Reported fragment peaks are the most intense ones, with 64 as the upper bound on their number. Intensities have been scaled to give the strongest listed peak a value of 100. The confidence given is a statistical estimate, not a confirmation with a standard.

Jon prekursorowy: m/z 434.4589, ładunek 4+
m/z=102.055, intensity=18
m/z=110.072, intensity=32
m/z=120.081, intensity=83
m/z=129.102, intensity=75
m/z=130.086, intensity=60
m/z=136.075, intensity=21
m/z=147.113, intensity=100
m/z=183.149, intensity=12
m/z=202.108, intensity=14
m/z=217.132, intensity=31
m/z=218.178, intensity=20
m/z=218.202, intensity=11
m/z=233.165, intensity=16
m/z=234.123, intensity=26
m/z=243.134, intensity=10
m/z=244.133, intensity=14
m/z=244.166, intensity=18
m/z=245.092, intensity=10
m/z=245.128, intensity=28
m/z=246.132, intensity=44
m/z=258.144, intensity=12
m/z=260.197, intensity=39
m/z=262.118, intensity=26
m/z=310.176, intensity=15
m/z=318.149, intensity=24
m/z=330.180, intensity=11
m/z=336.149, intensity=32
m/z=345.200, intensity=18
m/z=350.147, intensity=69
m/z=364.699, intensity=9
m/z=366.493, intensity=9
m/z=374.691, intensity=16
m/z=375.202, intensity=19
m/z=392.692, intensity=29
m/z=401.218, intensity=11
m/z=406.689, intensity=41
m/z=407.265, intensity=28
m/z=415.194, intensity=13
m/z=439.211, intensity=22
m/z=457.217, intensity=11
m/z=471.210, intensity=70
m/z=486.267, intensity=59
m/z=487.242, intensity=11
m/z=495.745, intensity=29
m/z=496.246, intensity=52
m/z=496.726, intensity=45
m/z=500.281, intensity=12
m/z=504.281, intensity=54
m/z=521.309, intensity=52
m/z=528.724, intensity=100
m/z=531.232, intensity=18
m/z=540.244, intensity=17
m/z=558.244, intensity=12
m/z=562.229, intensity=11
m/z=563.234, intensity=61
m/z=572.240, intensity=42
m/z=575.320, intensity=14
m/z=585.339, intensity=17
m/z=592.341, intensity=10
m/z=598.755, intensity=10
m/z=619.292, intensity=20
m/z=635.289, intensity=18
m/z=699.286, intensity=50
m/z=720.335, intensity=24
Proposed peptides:
1. REEM[Oxidation]HLEDSANFIK (prob. 0.99)
Molecular formula: C73H115N21O26S
Matched intensity: 59%
Bond coverage: 11 of 13
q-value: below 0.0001
Precursor neutral mass: 1733.806 Da
Order taken from the database: R1-E3
Peak identities:
immonium E: 102.06
immonium H: 110.07
immonium F: 120.08
y1-H2O: 129.10
y1-NH3: 130.09
y1: 147.11
internal NF-CO: 234.12
internal LE: 243.13
y2: 260.20
internal NF: 262.12
b5^2+: 350.15
internal NFI: 375.20
b6^2+: 406.69
y3: 407.27
b3: 415.19
b7^2+: 471.21
y4-NH3: 504.28
y4: 521.31
b8^2+: 528.72
b4: 562.23
b9-H2O^2+: 563.23
b9^2+: 572.24
y5-NH3: 575.32
y5: 592.34
b10-H2O^2+: 598.76
b5-CH4SO: 635.29
b5: 699.29

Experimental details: Sample source (organism): Mus musculus. Conditions of this sample: strain: C57BL/10J; extract: SDS lysate, MED FASP LysC and trypsin digest. Digestion of the proteins employed trypsin. Note that the data were acquired on Q Exactive HF with HCD fragmentation.